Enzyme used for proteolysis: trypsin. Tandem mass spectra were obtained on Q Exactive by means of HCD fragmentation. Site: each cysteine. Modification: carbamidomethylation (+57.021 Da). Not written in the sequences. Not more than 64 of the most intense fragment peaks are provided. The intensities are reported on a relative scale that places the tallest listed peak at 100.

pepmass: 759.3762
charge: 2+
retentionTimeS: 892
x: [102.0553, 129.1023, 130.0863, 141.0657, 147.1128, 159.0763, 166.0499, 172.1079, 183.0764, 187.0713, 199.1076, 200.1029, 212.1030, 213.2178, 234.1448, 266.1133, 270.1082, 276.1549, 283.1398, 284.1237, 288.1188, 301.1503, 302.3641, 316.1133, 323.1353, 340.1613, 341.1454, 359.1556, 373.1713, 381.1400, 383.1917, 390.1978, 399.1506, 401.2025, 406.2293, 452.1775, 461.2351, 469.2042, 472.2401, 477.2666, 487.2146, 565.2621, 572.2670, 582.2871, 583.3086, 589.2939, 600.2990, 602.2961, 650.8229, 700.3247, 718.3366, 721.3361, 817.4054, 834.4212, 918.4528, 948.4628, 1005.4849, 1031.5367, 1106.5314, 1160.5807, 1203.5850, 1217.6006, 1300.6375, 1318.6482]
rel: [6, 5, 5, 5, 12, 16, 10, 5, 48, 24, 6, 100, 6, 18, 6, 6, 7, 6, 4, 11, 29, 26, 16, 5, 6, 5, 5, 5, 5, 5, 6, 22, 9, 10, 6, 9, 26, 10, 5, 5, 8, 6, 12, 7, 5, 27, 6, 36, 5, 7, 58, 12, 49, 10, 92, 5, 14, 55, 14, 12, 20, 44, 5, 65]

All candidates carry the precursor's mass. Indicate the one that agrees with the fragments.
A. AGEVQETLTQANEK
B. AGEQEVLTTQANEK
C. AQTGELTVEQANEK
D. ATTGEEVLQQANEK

It is C, AQTGELTVEQANEK.

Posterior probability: 99%
Matched peaks:
Imm-E: 102.0553
y1-18: 129.1023
y1-17: 130.0863
int. TG-18: 141.0657
y1: 147.1128
int. TG: 159.0763
a2: 172.1079
b2-17: 183.0764
int. GE: 187.0713
b2: 200.1029
int. TGE-18: 270.1082
y2: 276.1549
b3-18: 283.1398
b3-17: 284.1237
int. TGE: 288.1188
b3: 301.1503
b4-18: 340.1613
b4-17: 341.1454
y3-17: 373.1713
y3: 390.1978
int. TGEL: 401.2025
y4: 461.2351
b5-18: 469.2042
b5: 487.2146
y5-17: 572.2670
b6-18: 582.2871
y5: 589.2939
b6: 600.2990
y12-18(2+): 650.8229
y6-18: 700.3247
y6: 718.3366
y7: 817.4054
y8: 918.4528
y9: 1031.5367
y10: 1160.5807
y11: 1217.6006
y12-18: 1300.6375
y12: 1318.6482